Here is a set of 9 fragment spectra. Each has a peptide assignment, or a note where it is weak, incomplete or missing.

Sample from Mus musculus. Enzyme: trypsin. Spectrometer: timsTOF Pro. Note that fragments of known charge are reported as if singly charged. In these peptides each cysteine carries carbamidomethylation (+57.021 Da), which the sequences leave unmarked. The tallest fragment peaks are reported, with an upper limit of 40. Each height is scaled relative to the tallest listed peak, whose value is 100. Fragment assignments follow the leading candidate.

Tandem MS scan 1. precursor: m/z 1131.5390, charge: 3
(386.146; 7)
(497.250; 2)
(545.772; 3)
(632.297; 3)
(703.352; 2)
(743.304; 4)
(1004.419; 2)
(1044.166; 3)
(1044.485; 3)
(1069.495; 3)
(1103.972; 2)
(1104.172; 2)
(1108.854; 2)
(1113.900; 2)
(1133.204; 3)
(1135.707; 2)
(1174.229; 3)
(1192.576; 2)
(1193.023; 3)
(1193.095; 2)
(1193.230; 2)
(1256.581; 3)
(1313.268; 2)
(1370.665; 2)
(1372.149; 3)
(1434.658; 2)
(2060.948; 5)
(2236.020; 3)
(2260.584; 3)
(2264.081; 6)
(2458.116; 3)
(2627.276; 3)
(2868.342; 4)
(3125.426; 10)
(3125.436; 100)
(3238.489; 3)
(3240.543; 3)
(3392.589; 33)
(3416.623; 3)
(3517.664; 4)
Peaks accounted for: no ion series assigned
Best match: no confident match

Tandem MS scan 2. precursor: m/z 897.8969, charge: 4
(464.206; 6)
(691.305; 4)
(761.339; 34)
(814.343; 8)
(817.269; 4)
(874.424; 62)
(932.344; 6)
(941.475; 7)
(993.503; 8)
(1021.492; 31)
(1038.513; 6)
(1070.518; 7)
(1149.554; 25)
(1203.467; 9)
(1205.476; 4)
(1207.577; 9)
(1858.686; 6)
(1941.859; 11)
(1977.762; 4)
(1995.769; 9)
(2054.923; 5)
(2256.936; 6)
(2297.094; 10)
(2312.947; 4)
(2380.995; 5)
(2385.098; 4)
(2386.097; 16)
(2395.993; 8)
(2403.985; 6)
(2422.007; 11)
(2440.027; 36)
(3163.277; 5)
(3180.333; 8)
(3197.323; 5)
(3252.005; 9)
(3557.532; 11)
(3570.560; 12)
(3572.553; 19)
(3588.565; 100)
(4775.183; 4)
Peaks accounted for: 941.475 y_8 | 1070.518 y_9 | 1207.577 y_10 | 2440.027 y_21 | 464.206 b_3 | 761.339 b_6 | 874.424 b_7 | 1021.492 b_8 | 1149.554 b_9 | 2422.007 y_21-H2O | 3180.333 b_27-H2O | 993.503 a_8 | 3588.565 p
Best match: FRCPEALFQPSFLGM[Oxidation]ESCGIHETTFNSIMK with a calcium ion in place of two protons (+37.947 Da); the site is not settled
Probability: 35%
Next best: FRCPEALFQP[Oxidation]SFLGMESCGIHETTFNSIMK + a calcium ion in place of two protons (+37.947 Da) (site open) - 5%
The fragments leave the site open.

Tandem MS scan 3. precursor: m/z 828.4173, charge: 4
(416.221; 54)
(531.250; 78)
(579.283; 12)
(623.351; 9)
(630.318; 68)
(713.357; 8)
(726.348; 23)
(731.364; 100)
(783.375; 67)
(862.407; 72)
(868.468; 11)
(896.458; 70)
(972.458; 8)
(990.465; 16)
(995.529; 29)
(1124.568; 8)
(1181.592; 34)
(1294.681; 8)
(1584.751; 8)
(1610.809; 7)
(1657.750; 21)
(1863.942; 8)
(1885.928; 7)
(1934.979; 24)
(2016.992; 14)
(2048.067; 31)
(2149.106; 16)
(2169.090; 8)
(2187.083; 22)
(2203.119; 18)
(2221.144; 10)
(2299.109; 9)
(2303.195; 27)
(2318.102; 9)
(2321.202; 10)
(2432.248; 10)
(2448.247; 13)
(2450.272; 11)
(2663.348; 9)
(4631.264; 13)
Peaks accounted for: 1885.928 y_19 | 2016.992 y_20 | 2187.083 y_22 | 579.283 b_5 | 726.348 b_6 | 783.375 b_7 | 896.458 b_8 | 995.529 b_9 | 1124.568 b_10 | 1181.592 b_11 | 1294.681 b_12 | 713.357 b_13++ | 1863.942 b_17 | 1934.979 b_18 | 2169.090 y_22-H2O | 2299.109 y_23-NH3 | 1610.809 b_15-NH3 | 868.468 a_8
Best match: VIHDNFGIVEGLMTTVHASTATQKTVDGPSGK
Probability: 40%

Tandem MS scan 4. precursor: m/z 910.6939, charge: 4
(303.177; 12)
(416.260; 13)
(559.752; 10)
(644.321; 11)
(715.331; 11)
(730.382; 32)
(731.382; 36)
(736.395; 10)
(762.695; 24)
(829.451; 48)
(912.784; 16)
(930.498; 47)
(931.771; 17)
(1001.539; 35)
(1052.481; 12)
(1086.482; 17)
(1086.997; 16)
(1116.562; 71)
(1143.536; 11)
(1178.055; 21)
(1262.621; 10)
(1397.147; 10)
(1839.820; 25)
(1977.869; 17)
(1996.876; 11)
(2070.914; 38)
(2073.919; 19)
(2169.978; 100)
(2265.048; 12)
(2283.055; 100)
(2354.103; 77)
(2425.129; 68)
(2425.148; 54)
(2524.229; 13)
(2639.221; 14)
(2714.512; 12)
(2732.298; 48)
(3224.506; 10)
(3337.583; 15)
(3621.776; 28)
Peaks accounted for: 303.177 y_3 | 416.260 y_4 | 730.382 y_7 | 829.451 y_8 | 930.498 y_9 | 1001.539 y_10 | 1116.562 y_11 | 1839.820 b_17 | 2070.914 b_20 | 2169.978 b_21 | 2283.055 b_22 | 2354.103 b_23 | 2425.129 b_24 | 2639.221 b_26 | 3224.506 b_32 | 3337.583 b_33 | 2265.048 b_22-H2O | 1397.147 b_28-H2O++
Best match: M[Oxidation]KPE[Dehydrated]FESAAEVLHGDAESSGVLAAVDATVNEALAGR
Probability: 5%
Next best: M[Oxidation]KPEFE[Dehydrated]SAAEVLHGDAESSGVLAAVDATVNEALAGR - 5%; M[Oxidation]KPEFESAAE[Dehydrated]VLHGDAESSGVLAAVDATVNEALAGR - 5%; MKP[Oxidation]E[Dehydrated]FESAAEVLHGDAESSGVLAAVDATVNEALAGR - 5%
The fragments leave the site open.

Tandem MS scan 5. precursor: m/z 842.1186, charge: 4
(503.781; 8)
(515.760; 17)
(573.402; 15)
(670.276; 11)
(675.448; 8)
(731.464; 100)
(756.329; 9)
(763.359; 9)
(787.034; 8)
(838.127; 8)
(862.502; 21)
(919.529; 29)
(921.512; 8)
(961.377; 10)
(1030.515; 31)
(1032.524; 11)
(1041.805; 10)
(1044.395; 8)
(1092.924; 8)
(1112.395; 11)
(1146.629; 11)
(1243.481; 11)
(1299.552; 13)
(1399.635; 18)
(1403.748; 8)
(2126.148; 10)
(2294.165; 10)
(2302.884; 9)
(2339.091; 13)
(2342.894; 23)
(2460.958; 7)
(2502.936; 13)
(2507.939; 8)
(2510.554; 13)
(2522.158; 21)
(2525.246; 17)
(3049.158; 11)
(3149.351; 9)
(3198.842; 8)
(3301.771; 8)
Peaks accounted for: 573.402 y_5 | 731.464 y_7 | 862.502 y_8 | 919.529 y_9 | 503.781 y_10++ | 1044.395 b_18++ | 2302.884 b_21 | 1146.629 y_12-H2O | 1092.924 b_20-NH3++ | 2342.894 b_22-NH3 | 1243.481 b_24-H2O++
Best match: ESESCDCLQGFQLTHSLGGGTGSGMGTLLISK plus a calcium ion in place of two protons (+37.947 Da), site not determined
Probability: 40%

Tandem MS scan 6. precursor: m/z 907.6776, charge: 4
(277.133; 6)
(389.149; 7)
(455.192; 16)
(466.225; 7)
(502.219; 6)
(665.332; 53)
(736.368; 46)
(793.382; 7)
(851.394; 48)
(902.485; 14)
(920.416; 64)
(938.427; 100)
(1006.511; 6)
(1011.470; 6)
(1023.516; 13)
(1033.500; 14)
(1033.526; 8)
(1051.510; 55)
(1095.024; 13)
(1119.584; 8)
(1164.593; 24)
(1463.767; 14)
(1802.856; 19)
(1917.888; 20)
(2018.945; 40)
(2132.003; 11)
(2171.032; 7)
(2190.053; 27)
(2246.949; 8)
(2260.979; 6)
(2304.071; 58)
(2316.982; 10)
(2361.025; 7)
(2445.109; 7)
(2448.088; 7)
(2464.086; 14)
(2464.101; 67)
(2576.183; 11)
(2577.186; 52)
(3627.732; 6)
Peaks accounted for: 902.485 y_9 | 1033.526 y_10 | 1802.856 y_16 | 1917.888 y_17 | 2018.945 y_18 | 2132.003 y_19 | 1095.024 y_20++ | 2304.071 y_21 | 2464.101 y_22 | 2577.186 y_23 | 1033.500 y_28+++ | 851.394 b_8 | 938.427 b_9 | 1051.510 b_10 | 1164.593 b_11 | 2171.032 y_20-H2O | 920.416 b_9-H2O | 389.149 internal LCD
Best match: MGEVP[Oxidation]LAHSILCDGLTDAFHNYHMGITAENVAK
Probability: 20%
Next best: M[Oxidation]GEVPLAHSILCDGLTDAFHNYHMGITAENVAK - 15%
The fragments leave the site open.

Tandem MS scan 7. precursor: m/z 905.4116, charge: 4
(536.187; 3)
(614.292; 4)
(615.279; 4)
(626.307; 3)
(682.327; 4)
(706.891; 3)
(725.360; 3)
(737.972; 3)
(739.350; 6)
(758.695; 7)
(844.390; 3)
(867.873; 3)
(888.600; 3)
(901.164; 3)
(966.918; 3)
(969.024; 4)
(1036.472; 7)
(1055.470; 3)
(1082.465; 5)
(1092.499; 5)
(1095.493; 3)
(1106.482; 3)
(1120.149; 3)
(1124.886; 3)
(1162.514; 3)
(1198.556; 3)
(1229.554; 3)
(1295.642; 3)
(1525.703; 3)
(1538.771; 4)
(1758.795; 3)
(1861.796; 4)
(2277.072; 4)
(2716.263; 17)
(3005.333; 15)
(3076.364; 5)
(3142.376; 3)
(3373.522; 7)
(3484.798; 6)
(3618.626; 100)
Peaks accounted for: 682.327 y_6 | 739.350 y_7 | 1082.465 y_10 | 1229.554 y_11 | 615.279 y_11++ | 1162.514 y_22++ | 3005.333 y_29 | 3142.376 y_30 | 1120.149 y_32+++ | 614.292 b_5 | 1295.642 b_12 | 844.390 b_15++ | 3373.522 b_32 | 901.164 p-NH3++++ | 3618.626 p
Best match: FLSEHPGGEEVLLEQAGADATESFEDVGHSPDAR and a sodium ion in place of a proton (+21.982 Da), position not fixed by the fragments
Probability: 40%

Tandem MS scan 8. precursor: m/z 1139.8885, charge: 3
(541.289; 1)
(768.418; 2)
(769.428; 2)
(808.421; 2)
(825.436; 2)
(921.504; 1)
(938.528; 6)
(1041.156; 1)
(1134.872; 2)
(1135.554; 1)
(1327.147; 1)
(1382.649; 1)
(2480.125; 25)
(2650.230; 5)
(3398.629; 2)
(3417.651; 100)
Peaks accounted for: 2480.125 y_22 | 2650.230 y_24 | 541.289 b_5 | 768.418 b_7 | 825.436 b_8 | 938.528 b_9 | 808.421 b_8-NH3 | 921.504 b_9-NH3 | 3417.651 p
Best match: ILAQDNLGLPN[Deamidated]GLTFDAFSSQLCWVDAGTHR
Probability: 40%

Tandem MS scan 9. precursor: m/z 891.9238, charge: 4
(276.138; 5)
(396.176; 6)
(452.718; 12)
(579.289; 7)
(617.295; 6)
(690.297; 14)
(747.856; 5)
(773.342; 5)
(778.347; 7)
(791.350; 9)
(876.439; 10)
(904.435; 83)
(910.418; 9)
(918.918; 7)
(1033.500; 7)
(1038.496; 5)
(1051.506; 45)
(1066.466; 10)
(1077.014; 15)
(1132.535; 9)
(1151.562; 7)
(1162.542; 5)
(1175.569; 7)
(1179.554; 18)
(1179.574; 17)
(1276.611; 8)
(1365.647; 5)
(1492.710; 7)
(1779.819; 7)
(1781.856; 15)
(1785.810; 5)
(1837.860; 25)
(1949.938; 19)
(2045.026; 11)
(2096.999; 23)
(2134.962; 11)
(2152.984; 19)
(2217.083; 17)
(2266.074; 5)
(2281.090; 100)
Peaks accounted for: 690.297 b_5 | 791.350 b_6 | 396.176 b_6++ | 904.435 b_7 | 452.718 b_7++ | 1051.506 b_8 | 1179.554 b_9 | 1276.611 b_10 | 773.342 b_6-H2O | 1033.500 b_8-H2O | 1162.542 b_9-NH3 | 1492.710 b_12-H2O | 876.439 a_7 | 1151.562 a_9
Best match: FRCPETLFQPSFLGMESCGIHETTFNSIMK
Probability: 40%